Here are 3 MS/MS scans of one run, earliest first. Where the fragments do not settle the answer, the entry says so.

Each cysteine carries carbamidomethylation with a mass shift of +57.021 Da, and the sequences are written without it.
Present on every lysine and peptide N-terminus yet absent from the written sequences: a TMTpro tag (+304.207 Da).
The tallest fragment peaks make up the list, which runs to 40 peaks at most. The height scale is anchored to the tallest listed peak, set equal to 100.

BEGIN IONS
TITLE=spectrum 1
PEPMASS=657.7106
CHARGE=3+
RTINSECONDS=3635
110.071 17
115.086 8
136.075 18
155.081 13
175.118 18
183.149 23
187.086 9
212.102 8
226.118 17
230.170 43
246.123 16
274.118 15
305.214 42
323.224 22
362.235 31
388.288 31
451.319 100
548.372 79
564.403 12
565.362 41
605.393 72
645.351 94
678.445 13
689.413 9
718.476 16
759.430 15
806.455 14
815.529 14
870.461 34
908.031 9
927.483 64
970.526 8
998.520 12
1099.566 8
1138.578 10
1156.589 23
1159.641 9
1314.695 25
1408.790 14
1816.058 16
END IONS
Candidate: GP(+15.99)P(+15.99)GPQGATGPLGPK
Probability correct: 0.75
Runners-up: something else (prob. 0.25)
Precursor neutral mass: 1970.110 Da
Peak assignments: internal-GP = 155.081, internal-PQ = 226.118, cleaved tag = 305.214, b1 = 362.235, y1 = 451.319, y2 = 548.372, y3 = 605.393, b4 = 645.351, y4 = 718.476, y5 = 815.529, b6 = 870.461, b7 = 927.483, a8 = 970.526, b8 = 998.520, b9 = 1099.566, b10-H2O = 1138.578, b10 = 1156.589

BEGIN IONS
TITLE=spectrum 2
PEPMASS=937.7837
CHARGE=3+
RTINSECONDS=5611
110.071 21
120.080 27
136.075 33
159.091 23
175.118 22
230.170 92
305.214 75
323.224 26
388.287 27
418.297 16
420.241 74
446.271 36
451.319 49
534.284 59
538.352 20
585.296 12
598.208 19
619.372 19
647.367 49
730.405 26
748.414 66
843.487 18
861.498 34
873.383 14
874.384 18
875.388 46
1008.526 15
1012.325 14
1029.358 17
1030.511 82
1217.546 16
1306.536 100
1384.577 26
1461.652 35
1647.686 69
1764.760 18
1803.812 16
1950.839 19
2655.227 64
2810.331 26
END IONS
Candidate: DNLTLWTSDMQGDGEEQNK with a sodium ion in place of a proton (+21.982 Da); the site is not settled
Probability correct: 0.90
Precursor neutral mass: 2810.329 Da
Peak assignments: immonium W = 159.091, cleaved tag = 305.214, b1 = 420.241, y1 = 451.319, b2 = 534.284, a3 = 619.372, b3 = 647.367, b4-H2O = 730.405, b4 = 748.414, b5-H2O = 843.487, b5 = 861.498, y6 = 1008.526, y10 = 1461.652, y13 = 1764.760, b13 = 1803.812, y14 = 1950.839

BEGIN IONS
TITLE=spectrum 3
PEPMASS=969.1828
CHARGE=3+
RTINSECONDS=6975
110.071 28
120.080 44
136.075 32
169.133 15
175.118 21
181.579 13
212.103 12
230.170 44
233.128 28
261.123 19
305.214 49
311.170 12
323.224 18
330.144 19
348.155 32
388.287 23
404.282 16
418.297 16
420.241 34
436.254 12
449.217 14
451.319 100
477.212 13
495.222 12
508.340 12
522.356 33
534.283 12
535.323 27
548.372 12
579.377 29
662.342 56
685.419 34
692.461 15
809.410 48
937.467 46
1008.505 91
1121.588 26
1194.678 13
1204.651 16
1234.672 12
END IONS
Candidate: N(+0.98)NQFQALLQYADPVNAQYAK
Probability correct: 0.90
Runners-up: NN(+0.98)QFQALLQYADPVNAQYAK (prob. 0.05)
Same sequence; the site is what is uncertain.
Elemental formula: C119[13C]14H203N29[15N]4O39 | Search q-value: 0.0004 | Precursor neutral mass: 2904.527 Da
Peak assignments (top candidate): immonium F = 120.080, immonium Y = 136.075, cleaved tag = 305.214, internal-PVN = 311.170, b1 = 420.241, y1 = 451.319, internal-NAQY = 477.212, y2 = 522.356, b2 = 534.283, b3 = 662.342, y3 = 685.419, b4 = 809.410, b5 = 937.467, b6 = 1008.505, b7 = 1121.588, y8 = 1194.678, b8 = 1234.672

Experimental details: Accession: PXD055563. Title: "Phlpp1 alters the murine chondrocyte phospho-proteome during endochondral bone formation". The sample under study is from Mus musculus. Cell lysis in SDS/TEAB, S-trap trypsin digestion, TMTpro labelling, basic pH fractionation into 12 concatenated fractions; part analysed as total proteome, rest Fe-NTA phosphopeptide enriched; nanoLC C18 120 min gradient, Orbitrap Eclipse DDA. Sample details: material: chondrocytes; extract: total protein (unenriched); fraction: 09. The peptides come from proteins digested with trypsin.